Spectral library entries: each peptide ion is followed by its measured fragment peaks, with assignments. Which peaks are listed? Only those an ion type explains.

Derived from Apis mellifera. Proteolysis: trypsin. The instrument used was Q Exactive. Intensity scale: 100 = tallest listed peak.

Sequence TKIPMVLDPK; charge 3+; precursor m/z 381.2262
129.102  41 = y1-H2O
130.086  14 = y1-NH3
147.113  29 = y1
226.155  17 = y2-H2O
230.150  13 = b2
244.165  100 = y2
325.224  10 = b3-H2O
328.172  6 = internal PMV
343.235  16 = b3
440.286  12 = b4
472.277  10 = y4
571.333  28 = b5
ID confidence: secure

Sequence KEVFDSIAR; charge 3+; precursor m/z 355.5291
112.087  3 = imm R-NH3
120.081  100 = imm F
158.092  10 = y1-NH3
173.128  8 = internal SI-CO
175.119  30 = y1
183.113  2 = internal SI-H2O
201.123  4 = internal SI
229.130  9 = y2-NH3
240.134  8 = b2-H2O
241.118  3 = b2-NH3
246.156  45 = y2
247.141  12 = internal VF
258.144  6 = b2
263.101  3 = internal FD
329.214  1 = a3
339.203  8 = b3-H2O
340.190  3 = b3-NH3
357.213  13 = b3
359.239  14 = y3
446.273  18 = y4
476.286  2 = a4
504.278  7 = b4
543.288  4 = y5-H2O
619.308  2 = b5
ID confidence: secure

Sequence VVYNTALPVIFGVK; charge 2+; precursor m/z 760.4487
120.081  13 = imm F
129.102  14 = y1-H2O
130.087  7 = y1-NH3
136.076  94 = imm Y
147.113  17 = y1
169.134  11 = internal PV-CO
171.149  100 = a2
183.150  7 = internal LP-CO
197.128  24 = internal PV
199.144  59 = b2
211.144  4 = internal LP
216.097  21 = internal NT
235.145  7 = internal VY-CO
250.119  8 = internal YN-CO
263.140  4 = internal VY
269.125  8 = internal NTA-H2O
278.113  32 = internal YN
287.137  12 = internal NTA
303.202  19 = y3
310.211  30 = internal LPV
318.183  4 = internal IFG
361.152  26 = internal YNT-H2O
362.209  8 = b3
377.185  4 = internal VYN
379.162  13 = internal YNT
380.244  5 = y7(2+)
400.222  10 = internal NTAL
417.250  5 = internal VIFG
450.199  10 = internal YNTA
450.269  66 = y4
457.282  8 = internal PVIF
514.303  20 = internal PVIFG
563.356  42 = y5
613.368  18 = internal PVIFGV
872.558  79 = y8
943.595  67 = y9
1044.642  54 = y10
1140.668  4 = y11-H2O
1141.662  6 = y11-NH3
1158.687  40 = y11
1304.734  13 = y12-NH3
1321.739  23 = y12
ID confidence: secure

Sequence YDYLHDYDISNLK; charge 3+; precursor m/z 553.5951
110.072  21 = imm H
129.102  12 = y1-H2O
130.087  9 = y1-NH3
136.076  100 = imm Y
147.113  10 = y1
251.103  19 = a2
260.197  7 = y2
279.097  12 = b2
374.237  3 = y3
414.212  3 = internal YLH
461.271  14 = y4
529.239  5 = internal DYLH
531.184  12 = internal HDYD
574.358  7 = y5
689.384  5 = y6
807.329  8 = b6
852.452  10 = y7
967.468  19 = y8
1104.536  17 = y9
ID confidence: secure

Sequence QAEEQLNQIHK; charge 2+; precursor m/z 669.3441
110.072  68 = imm H
129.102  100 = y1-H2O
130.086  24 = y1-NH3
147.113  50 = y1
182.092  26 = b2-H2O
183.076  32 = b2-NH3
200.103  26 = b2
266.162  43 = y2-H2O
284.171  80 = y2
312.118  32 = b3-NH3
356.193  19 = internal QLN
397.256  17 = y3
441.161  19 = b4-NH3
493.255  17 = internal NQIH
568.237  19 = b5-H2O
639.358  58 = y5
752.442  51 = y6
863.470  30 = y7-NH3
923.421  53 = b8-H2O
924.406  30 = b8-NH3
1009.539  36 = y8
1036.506  32 = b9-H2O
1138.585  32 = y9
ID confidence: secure